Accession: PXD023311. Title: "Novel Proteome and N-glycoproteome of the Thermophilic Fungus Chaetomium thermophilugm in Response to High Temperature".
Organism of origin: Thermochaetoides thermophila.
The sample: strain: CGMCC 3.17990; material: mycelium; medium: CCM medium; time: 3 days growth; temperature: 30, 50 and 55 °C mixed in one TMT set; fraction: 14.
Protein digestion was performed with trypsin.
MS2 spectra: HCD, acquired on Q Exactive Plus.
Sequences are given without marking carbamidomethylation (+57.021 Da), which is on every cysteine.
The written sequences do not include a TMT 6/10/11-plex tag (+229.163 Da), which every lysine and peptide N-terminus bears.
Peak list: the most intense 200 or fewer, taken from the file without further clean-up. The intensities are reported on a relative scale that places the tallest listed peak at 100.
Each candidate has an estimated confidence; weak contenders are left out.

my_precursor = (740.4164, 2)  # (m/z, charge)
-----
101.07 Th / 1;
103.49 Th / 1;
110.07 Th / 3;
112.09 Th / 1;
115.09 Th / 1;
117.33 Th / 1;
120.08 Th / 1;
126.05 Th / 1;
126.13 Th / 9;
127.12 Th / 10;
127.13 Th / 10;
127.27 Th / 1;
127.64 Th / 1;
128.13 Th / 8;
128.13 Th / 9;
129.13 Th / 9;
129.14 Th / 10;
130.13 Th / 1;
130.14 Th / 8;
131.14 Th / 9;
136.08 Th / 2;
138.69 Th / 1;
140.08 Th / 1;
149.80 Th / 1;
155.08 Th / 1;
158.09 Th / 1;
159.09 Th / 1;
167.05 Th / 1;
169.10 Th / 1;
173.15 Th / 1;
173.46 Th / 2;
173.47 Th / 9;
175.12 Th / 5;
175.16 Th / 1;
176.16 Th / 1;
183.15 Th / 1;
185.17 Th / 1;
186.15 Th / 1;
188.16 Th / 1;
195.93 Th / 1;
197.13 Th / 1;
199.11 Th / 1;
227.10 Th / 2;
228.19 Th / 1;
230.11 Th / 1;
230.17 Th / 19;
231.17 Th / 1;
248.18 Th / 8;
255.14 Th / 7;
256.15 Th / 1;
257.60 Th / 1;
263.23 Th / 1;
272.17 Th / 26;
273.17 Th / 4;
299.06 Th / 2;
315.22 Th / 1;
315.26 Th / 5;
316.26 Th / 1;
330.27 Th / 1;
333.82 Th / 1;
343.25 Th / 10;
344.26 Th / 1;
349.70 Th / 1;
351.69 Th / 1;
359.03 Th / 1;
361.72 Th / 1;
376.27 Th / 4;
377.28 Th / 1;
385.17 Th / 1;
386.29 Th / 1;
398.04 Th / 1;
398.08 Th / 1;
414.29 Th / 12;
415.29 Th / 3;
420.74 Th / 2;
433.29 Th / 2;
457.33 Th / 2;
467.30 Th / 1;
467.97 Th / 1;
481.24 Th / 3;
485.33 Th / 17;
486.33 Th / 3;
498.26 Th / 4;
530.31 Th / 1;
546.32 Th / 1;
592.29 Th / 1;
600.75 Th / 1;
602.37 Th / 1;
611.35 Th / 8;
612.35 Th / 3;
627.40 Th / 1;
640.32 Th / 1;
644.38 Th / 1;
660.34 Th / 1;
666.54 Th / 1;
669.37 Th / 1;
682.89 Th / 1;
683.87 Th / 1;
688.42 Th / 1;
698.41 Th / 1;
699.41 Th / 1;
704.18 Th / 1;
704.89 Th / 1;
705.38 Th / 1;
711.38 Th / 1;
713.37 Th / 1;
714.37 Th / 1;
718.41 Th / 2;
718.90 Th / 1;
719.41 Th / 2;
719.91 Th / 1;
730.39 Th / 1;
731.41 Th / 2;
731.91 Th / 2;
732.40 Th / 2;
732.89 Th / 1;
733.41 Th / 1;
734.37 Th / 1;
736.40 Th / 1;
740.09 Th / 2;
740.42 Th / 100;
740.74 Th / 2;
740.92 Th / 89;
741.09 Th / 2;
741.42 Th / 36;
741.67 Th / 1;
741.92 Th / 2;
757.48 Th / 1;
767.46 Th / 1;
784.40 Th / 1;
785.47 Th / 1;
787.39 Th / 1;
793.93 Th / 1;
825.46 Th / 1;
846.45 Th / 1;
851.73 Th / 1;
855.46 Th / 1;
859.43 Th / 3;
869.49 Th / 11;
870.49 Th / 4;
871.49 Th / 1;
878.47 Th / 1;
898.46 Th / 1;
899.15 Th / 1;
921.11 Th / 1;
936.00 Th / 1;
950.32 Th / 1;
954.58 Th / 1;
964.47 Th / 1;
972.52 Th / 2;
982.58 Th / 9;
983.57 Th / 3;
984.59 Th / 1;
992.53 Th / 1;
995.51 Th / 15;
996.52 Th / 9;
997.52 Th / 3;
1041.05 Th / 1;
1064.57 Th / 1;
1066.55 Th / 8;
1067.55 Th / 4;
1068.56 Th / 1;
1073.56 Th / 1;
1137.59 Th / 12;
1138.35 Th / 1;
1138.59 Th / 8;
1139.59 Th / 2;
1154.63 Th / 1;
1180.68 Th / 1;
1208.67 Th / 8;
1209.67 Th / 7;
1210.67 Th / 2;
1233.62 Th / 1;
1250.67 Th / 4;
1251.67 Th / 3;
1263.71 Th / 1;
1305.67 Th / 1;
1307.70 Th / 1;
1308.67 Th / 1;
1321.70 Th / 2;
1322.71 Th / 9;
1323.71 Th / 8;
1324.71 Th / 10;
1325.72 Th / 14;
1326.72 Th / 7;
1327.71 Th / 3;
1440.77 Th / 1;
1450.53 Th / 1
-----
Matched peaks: 175.12 y1 +R | 272.17 y2 +P | 498.26 y4 +PE | 611.35 y5 +I | 898.46 y8 +GTE | 995.51 y9 +P | 1066.55 y10 +A | 1137.59 y11 +A | 343.25 b1 +L | 414.29 b2 +A | 485.33 b3 +A | 869.49 b7 | 982.58 b8 +I | 1208.67 b10 +PE | 158.09 y1-17 | 255.14 y2-17 | 481.24 y4-17 | 315.26 a1 | 386.29 a2 | 457.33 a3 | 954.58 a8 | 1180.68 a10 | 731.41 parent-18(2+) | 731.91 parent-17(2+) | 740.42 parent(2+) | 155.08 int. PG | 169.10 int. AP | 199.11 int. PE-28 | 227.10 int. PE | 385.17 int. PGTE | 112.09 imm R-17 | 230.17 tag ion | 126.13 tag reporter | 127.12 tag reporter | 127.13 tag reporter | 128.13 tag reporter | 128.13 tag reporter | 129.13 tag reporter | 129.14 tag reporter | 130.13 tag reporter | 130.14 tag reporter | 131.14 tag reporter | 231.17 tag ion isotope | 256.15 y2-17 isotope | 273.17 y2 isotope | 316.26 a1 isotope | 344.26 b1 isotope | 415.29 b2 isotope | 486.33 b3 isotope | 612.35 y5 isotope | 740.92 parent(2+) isotope | 741.42 parent(2+) 2nd isotope | 870.49 b7 isotope | 871.49 b7 2nd isotope | 983.57 b8 isotope | 996.52 y9 isotope | 997.52 y9 2nd isotope | 1067.55 y10 isotope | 1068.56 y10 2nd isotope | 1138.59 y11 isotope | 1139.59 y11 2nd isotope | 1209.67 b10 isotope | 1210.67 b10 2nd isotope
Suggested sequence: LAAPGTEIPEPR
Chance of being right: 90%
Modified residues: only the fixed ones | Formula: C63[13C]4H111N16[15N]O20 | Theoretical neutral mass: 1478.8296 Da | Mass error: -7.7 ppm | Backbone bonds with an ion: 8 of 11 | Precursor neutral mass: 1478.818 Da | Order not shown by the fragments: G5-E7, P9-E10